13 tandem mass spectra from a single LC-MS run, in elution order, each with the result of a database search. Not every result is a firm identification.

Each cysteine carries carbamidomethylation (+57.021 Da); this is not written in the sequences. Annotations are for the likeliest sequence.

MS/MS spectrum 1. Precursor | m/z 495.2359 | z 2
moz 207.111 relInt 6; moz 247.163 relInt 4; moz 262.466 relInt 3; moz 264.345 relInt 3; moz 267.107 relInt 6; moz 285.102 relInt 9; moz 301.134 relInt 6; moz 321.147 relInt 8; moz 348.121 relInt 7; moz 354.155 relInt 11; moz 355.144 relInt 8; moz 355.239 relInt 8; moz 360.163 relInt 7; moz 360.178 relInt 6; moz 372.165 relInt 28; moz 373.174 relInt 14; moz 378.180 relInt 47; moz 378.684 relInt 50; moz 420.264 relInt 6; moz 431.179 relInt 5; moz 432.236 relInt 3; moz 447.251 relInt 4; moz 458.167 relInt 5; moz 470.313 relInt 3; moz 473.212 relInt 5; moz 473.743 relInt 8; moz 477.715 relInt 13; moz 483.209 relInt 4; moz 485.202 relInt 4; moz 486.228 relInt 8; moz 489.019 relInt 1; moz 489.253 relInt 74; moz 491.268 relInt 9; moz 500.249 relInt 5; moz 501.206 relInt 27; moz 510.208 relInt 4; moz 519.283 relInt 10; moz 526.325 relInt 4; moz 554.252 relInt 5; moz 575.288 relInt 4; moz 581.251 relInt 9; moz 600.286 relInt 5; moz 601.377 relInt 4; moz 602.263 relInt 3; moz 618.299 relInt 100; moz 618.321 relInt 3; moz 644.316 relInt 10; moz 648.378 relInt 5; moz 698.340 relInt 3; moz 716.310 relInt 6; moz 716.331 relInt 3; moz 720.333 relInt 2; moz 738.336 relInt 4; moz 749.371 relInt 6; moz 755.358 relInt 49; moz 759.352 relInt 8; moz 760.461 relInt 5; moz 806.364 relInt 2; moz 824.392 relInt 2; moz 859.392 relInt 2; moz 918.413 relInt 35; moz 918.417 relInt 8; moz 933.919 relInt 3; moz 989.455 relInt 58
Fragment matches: 207.111: a2; 267.107: int. HE; 301.134: y5-NH3++; 354.155: b3-H2O; 372.165: b3; 378.180: y6++; 432.236: y3; 473.212: a4; 486.228: prec-H2O++; 489.253: y4; 501.206: b4; 510.208: int. HEGW; 600.286: y5-H2O; 618.299: y5; 738.336: y6-NH3; 755.358: y6; 918.417: y7; 989.455: prec
Match: AYHEGWAR
Confidence: high
Could also be: -
Stretches of unproven order: W6-R8

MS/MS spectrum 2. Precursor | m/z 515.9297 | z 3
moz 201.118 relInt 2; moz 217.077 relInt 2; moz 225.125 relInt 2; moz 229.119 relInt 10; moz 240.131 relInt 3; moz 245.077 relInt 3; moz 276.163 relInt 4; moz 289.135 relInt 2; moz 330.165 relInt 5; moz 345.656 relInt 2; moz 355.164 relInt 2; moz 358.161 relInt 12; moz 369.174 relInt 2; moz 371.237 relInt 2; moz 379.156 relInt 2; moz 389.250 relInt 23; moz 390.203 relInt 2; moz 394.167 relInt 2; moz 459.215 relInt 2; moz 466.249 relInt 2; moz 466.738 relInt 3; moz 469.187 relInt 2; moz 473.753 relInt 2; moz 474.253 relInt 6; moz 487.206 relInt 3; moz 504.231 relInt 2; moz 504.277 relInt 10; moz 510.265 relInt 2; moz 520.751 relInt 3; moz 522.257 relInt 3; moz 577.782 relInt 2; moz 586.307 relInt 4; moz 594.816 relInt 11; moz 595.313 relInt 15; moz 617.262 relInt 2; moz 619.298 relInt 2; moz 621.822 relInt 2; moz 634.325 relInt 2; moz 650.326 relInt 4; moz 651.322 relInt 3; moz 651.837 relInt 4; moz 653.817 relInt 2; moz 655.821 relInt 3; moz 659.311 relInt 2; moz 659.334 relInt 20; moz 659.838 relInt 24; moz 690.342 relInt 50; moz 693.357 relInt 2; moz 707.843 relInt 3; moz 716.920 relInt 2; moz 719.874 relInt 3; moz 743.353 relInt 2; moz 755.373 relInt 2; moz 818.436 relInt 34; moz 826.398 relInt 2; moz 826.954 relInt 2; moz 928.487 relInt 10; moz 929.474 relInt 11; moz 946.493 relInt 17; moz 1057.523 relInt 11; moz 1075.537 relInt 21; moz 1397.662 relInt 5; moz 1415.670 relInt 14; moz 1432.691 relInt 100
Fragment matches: 229.119: b2; 245.077: int. DE; 276.163: y2; 330.165: a3; 358.161: b3; 371.237: y3-H2O; 389.250: y3; 473.753: y8++; 487.206: int. DELE; 504.277: y4; 586.307: y10-NH3++; 594.816: y10++; 595.313: y10++ isotope; 650.326: y11-H2O++; 659.334: y11++; 659.838: y11++ isotope; 690.342: y6; 707.843: y12-H2O++; 818.436: y7; 928.487: y8-H2O; 929.474: y8-NH3; 946.493: y8; 1057.523: y9-H2O; 1075.537: y9; 1415.670: y12-NH3; 1432.691: y12
Match: IDELEQKGEDITR
Confidence: high
Could also be: -
Stretches of unproven order: G8-E9, T12-R13

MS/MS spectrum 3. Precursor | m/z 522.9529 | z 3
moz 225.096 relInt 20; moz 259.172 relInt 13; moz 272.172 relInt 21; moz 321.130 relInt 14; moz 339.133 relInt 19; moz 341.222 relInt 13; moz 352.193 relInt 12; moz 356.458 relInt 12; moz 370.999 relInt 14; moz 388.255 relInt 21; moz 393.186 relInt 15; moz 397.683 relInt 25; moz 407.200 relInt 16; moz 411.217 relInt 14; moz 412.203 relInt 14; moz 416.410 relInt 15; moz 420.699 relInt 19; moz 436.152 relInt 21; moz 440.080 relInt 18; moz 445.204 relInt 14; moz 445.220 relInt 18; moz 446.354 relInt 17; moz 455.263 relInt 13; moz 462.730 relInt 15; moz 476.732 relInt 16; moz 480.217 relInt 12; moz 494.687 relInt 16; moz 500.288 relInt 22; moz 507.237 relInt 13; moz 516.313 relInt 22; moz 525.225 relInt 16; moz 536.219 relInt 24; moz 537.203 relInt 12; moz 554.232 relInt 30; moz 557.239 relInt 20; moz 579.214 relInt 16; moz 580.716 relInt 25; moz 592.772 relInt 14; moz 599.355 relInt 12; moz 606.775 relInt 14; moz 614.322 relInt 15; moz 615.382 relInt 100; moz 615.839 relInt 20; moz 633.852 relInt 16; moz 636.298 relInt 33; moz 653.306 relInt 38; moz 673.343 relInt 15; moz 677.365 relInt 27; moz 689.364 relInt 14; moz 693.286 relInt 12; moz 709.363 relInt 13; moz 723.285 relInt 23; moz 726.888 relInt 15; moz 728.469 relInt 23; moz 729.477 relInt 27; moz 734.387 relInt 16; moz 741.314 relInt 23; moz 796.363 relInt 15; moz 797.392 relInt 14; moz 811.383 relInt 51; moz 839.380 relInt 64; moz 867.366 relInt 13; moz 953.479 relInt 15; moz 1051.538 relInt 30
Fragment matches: 388.255: y3; 476.732: b8++; 507.237: b5-H2O; 516.313: y4; 615.382: y5; 633.852: y10++; 653.306: b6; 677.365: y11++; 728.469: y6; 734.387: y12++; 811.383: a7; 839.380: b7; 1051.538: b9
Match: VNSHSQWLVQIQK
Confidence: high
Could also be: -
Stretches of unproven order: H4-Q6, I11-K13

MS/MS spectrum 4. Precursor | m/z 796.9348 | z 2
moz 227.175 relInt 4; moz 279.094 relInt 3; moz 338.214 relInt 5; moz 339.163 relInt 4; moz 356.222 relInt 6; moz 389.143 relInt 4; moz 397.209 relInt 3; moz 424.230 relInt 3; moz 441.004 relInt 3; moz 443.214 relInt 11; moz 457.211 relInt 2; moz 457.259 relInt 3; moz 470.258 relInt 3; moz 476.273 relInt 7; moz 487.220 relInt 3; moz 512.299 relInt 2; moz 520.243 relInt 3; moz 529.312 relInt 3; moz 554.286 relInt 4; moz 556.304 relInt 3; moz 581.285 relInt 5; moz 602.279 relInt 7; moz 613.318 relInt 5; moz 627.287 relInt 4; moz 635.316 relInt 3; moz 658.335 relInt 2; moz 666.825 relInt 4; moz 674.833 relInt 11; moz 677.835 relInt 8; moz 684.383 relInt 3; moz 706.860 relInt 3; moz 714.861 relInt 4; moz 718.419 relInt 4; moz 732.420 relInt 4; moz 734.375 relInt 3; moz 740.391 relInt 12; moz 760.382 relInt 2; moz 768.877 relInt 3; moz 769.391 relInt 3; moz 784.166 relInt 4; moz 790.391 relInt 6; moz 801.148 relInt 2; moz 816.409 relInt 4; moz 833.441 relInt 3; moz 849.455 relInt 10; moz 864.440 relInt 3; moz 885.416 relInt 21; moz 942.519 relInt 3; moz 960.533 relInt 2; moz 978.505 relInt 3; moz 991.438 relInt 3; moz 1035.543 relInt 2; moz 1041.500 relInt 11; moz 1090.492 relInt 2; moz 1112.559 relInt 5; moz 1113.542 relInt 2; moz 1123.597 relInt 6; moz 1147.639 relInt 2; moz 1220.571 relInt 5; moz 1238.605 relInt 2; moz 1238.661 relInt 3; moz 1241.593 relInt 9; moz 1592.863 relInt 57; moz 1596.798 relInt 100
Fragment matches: 227.175: b2; 338.214: b3-NH3; 424.230: y7++; 470.258: b4; 476.273: y4; 658.335: b11-H2O++; 674.833: y11-H2O++; 714.861: b12-H2O++; 732.420: y6; 740.391: y12++; 942.519: y8-H2O; 960.533: y8; 1123.597: y9; 1238.605: y10
Match: LIQDYLDQKSELK
Confidence: high
Could also be: -
Protein's organism: Flavobacterium johnsoniae | Stretches of unproven order: Q8-K9, S10-K13

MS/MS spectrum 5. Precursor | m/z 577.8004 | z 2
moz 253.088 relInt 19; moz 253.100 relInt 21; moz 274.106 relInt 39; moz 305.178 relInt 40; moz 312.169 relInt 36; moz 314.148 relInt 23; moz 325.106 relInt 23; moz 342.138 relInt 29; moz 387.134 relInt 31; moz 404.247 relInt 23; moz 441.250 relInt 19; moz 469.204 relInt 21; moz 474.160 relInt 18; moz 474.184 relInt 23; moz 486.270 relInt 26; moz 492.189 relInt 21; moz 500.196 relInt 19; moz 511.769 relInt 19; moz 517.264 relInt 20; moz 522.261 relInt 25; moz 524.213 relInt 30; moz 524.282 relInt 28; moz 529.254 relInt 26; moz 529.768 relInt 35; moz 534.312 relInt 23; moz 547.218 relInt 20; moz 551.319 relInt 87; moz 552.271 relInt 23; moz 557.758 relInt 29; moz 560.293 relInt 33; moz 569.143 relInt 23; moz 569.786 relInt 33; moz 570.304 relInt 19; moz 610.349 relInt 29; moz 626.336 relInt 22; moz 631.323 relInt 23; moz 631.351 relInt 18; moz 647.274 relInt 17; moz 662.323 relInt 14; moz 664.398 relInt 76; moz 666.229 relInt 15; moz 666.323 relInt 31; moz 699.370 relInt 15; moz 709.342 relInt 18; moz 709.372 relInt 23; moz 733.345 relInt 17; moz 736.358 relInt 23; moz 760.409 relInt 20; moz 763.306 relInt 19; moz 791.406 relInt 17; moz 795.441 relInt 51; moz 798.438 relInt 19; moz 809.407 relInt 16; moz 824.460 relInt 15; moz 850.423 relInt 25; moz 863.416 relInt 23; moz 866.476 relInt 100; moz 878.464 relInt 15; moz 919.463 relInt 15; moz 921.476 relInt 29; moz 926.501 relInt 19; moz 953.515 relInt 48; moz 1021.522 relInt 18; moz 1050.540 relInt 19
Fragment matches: 305.178: y3; 342.138: b4-H2O; 404.247: y4; 474.160: b5-NH3; 511.769: y10-H2O++; 551.319: y5; 664.398: y6; 733.345: b7-H2O; 795.441: y7; 850.423: b8; 866.476: y8; 953.515: y9
Match: NSSAMLFVSAK
Confidence: high
Could also be: -
Protein's organism: Flavobacterium johnsoniae | Stretches of unproven order: N1-S2, S9-K11

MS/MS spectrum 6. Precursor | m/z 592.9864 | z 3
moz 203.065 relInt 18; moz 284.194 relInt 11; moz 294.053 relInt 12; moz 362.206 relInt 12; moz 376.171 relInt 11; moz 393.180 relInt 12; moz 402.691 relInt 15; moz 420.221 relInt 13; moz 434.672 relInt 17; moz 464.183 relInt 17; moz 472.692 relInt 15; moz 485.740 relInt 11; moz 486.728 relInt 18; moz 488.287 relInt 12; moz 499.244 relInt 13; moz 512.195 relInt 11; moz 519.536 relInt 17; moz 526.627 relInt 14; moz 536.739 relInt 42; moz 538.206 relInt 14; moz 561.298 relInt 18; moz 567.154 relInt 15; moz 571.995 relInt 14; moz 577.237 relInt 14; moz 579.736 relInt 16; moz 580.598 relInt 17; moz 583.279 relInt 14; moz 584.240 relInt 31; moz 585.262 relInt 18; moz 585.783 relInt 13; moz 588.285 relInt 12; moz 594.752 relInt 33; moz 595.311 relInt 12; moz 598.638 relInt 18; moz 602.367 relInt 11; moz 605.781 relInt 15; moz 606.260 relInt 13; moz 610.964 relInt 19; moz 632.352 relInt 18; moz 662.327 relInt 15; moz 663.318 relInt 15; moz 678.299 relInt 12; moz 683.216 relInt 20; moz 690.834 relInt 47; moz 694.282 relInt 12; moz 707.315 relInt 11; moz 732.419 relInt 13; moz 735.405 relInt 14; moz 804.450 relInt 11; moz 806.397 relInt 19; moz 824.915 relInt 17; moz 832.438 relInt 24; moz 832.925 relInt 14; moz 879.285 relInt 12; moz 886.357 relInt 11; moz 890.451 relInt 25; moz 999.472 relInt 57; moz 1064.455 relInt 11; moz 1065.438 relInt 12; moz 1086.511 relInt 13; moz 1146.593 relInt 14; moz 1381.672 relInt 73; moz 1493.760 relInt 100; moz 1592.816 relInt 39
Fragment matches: 284.194: b3; 605.781: y12++; 662.327: y13++; 690.834: y14++; 832.438: y17++; 999.472: y10; 1493.760: y15; 1592.816: y16
Match: IAVLGLNPHCGDGGVIGK
Confidence: fairly high
Could also be: -
Protein's organism: Flavobacterium johnsoniae | Stretches of unproven order: N7-P8, H9-K18

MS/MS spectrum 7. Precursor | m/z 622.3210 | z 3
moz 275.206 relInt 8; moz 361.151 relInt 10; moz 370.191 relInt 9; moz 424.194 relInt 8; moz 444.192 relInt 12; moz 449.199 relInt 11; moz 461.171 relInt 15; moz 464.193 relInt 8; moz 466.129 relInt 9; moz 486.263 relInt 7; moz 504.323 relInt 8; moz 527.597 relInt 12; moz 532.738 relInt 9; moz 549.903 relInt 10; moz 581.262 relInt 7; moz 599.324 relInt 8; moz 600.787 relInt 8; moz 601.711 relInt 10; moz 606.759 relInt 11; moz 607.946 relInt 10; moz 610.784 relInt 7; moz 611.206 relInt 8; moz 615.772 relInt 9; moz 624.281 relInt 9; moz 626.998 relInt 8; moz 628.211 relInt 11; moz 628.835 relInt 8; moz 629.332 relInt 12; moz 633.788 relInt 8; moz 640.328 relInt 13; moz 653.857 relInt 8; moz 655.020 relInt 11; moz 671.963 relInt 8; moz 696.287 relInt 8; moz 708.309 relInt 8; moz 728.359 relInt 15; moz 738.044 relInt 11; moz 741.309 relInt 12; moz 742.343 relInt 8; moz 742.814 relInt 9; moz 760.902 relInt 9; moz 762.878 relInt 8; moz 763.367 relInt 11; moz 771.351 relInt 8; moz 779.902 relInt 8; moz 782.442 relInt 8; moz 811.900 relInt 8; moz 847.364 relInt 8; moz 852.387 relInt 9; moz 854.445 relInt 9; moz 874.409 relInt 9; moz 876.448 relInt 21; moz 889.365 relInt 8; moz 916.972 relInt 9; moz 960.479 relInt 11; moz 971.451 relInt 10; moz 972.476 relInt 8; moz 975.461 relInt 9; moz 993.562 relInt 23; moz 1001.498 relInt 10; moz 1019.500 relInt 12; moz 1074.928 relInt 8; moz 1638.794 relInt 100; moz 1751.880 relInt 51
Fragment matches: 275.206: y2; 762.878: y13++; 771.351: b8; 876.448: y16++; 993.562: y8; 1638.794: y15; 1751.880: y16
Match: LLGGGEEDTIEFTIDKK
Confidence: fairly high
Could also be: -
Protein's organism: Flavobacterium johnsoniae | Stretches of unproven order: G5-D8, I10-D15

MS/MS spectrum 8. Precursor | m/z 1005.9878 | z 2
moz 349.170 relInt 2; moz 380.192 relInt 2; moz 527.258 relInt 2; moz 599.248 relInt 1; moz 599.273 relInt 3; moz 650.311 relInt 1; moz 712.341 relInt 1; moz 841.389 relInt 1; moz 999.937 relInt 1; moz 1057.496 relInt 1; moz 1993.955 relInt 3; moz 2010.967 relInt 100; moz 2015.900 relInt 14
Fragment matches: 349.170: y3; 380.192: b3; 527.258: b4; 650.311: b11++; 712.341: y6; 841.389: y7; 1057.496: b9; 2010.967: prec
Match: LHEFNSESILEISYSDK
Confidence: fairly high
Could also be: -
Protein's organism: Flavobacterium johnsoniae | Stretches of unproven order: L1-E3, N5-I9, I12-Y14, S15-K17

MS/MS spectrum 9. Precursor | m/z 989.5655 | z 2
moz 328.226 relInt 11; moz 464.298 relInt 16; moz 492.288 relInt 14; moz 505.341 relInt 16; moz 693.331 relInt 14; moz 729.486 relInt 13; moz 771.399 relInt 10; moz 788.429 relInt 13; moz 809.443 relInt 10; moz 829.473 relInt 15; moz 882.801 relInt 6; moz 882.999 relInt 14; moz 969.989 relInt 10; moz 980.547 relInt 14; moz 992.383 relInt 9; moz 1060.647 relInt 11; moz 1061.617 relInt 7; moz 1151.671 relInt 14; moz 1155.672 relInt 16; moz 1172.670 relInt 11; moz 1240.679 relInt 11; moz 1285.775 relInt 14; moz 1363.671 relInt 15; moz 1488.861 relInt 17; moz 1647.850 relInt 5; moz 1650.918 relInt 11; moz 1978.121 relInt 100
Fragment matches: 328.226: b3; 729.486: y6; 788.429: b7-H2O; 980.547: prec-H2O++; 1155.672: y10-NH3; 1285.775: y11; 1650.918: y14; 1978.121: prec
Match: TLIYSDLINTDILSIKR
Confidence: low
Could also be: -

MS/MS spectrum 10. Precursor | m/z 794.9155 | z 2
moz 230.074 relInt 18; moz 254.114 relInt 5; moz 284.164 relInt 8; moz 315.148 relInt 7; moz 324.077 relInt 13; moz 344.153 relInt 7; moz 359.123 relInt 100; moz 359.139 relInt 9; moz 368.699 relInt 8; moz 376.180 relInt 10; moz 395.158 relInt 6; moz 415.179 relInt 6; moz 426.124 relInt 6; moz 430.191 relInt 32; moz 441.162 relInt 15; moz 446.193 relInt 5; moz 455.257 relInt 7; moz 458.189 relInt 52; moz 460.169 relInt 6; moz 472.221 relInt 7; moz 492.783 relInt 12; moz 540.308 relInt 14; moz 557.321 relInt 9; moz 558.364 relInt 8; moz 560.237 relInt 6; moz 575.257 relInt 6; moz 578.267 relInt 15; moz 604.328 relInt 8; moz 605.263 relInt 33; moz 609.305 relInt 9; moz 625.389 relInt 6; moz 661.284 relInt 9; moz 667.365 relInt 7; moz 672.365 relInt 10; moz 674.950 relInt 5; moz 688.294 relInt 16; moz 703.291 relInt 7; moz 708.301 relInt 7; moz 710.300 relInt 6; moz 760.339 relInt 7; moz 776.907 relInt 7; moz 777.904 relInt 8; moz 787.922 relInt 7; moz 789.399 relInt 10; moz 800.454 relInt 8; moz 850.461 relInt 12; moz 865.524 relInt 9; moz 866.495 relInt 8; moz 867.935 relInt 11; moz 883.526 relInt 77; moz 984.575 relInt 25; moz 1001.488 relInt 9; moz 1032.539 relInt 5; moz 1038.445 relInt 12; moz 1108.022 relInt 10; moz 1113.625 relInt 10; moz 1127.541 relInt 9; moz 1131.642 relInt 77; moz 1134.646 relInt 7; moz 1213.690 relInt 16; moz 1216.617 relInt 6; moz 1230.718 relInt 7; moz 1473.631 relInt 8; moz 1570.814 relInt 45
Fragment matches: 230.074: b2; 359.123: b3; 430.191: a4; 441.162: b4-NH3; 458.189: b4; 492.783: y9++; 557.321: y10-H2O++; 558.364: y5; 605.263: b5; 688.294: b6-H2O; 865.524: y8-H2O; 866.495: y8-NH3; 883.526: y8; 984.575: y9; 1113.625: y10-H2O; 1127.541: b10-NH3; 1131.642: y10; 1213.690: y11-NH3; 1230.718: y11
Match: DNEVFTPIDLINAK
Confidence: fairly high
Could also be: -
Protein's organism: Flavobacterium johnsoniae | Stretches of unproven order: D1-N2, P7-D9, L10-K14

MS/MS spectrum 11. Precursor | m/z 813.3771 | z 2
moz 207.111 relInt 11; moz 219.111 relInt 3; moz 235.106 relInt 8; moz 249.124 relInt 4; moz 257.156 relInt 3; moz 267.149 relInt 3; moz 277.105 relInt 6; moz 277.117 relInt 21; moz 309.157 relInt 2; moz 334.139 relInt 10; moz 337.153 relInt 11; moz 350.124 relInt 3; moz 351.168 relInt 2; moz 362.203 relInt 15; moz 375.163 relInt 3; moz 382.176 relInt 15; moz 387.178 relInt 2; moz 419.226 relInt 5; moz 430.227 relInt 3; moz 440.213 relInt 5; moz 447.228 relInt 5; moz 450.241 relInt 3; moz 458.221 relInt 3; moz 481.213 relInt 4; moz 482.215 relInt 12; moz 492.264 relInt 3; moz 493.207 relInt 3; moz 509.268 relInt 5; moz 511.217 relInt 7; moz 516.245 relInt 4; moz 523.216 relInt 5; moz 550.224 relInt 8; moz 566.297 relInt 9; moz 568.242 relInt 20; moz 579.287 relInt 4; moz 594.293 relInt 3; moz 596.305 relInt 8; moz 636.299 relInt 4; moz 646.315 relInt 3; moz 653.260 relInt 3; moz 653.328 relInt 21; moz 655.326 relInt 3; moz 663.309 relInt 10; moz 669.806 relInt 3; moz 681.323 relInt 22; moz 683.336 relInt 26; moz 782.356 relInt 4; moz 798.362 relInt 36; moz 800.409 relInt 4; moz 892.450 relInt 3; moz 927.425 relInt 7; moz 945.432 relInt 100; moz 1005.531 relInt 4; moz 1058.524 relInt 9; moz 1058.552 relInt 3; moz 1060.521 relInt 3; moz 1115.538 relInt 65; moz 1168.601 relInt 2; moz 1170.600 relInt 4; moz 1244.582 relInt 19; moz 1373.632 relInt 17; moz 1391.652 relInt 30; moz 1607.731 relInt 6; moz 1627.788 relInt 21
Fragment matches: 207.111: a2; 235.106: b2; 249.124: int. FE-CO; 277.117: int. FE; 334.139: int. FEG; 362.203: y3; 382.176: b3; 493.207: b4-H2O; 509.268: y4; 511.217: b4; 550.224: b5-H2O; 568.242: b5; 596.305: y5; 653.328: a6; 663.309: b6-H2O; 681.323: b6; 683.336: y6; 798.362: y7; 927.425: y8-H2O; 945.432: y8; 1058.524: y9; 1115.538: y10; 1244.582: y11; 1373.632: y12-H2O; 1391.652: y12
Match: SFFEGIFDSSFSQK
Confidence: high
Could also be: -
Protein's organism: Flavobacterium johnsoniae | Stretches of unproven order: S1-F2, S12-K14
Probable second peptide in the scan: TGEAVYLDFAAAIER [z=2] - 458.221: b5; 892.450: y8; 1005.531: y9; 1168.601: y10

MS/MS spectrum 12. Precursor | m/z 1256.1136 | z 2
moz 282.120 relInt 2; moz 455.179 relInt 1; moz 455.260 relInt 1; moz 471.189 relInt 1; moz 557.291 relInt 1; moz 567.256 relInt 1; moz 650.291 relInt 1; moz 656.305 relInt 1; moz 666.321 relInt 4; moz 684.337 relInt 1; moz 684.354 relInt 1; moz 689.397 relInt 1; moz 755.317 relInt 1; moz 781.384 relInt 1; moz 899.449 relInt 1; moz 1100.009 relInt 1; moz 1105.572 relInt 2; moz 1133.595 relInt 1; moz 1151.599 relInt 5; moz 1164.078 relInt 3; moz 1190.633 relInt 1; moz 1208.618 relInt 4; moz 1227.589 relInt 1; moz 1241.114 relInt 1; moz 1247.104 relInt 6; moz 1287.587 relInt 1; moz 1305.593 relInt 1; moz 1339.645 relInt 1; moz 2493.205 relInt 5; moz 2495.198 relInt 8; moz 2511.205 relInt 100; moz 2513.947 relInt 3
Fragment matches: 282.120: b3-H2O; 471.189: b5; 567.256: b6-NH3; 666.321: b7-NH3; 689.397: y6; 1133.595: y10-H2O; 1151.599: y10; 1208.618: y11; 1247.104: prec-H2O++; 1339.645: y12; 2511.205: prec
Match: NANNGLVNFDIMGPSFMFNIAPK
Confidence: low
Could also be: -

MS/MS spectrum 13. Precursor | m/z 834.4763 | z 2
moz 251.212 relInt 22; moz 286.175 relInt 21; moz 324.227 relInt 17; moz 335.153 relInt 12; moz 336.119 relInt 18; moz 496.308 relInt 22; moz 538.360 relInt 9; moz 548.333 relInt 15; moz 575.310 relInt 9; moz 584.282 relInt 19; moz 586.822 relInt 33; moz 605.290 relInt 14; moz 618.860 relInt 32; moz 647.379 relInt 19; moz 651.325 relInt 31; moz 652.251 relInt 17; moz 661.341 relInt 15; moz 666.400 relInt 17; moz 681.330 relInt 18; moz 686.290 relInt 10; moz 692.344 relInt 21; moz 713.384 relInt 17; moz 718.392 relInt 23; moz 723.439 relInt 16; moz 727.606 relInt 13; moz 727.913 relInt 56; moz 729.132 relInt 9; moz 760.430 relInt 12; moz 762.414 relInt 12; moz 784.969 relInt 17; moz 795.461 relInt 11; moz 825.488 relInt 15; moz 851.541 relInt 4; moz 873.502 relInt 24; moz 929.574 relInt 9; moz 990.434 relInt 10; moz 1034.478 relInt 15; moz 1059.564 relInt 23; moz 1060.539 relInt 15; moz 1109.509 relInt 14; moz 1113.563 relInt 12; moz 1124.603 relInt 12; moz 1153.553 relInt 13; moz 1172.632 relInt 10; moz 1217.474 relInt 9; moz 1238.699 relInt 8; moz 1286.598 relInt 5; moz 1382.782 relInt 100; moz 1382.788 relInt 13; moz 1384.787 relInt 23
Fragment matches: 286.175: b3; 324.227: int. PLI; 335.153: y2; 496.308: b5; 586.822: y10++; 661.341: y5; 795.461: b8; 825.488: prec-H2O++; 873.502: y7; 1059.564: y9; 1172.632: y10; 1382.782: y12
Match: TLAPLIDALVNLVCR
Confidence: fairly high
Could also be: -
Stretches of unproven order: T1-A3, P4-L5, D7-A8, L9-V10, N11-V13, C14-R15

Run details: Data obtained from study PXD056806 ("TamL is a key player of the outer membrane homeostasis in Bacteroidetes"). Sample organism: Flavobacterium johnsoniae. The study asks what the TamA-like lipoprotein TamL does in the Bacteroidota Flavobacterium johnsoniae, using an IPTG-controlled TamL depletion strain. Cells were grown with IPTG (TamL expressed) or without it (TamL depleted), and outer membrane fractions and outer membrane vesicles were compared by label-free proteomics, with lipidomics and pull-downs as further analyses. Recorded for this sample: medium: CYE medium. enzyme=trypsin. MS used: timsTOF Pro.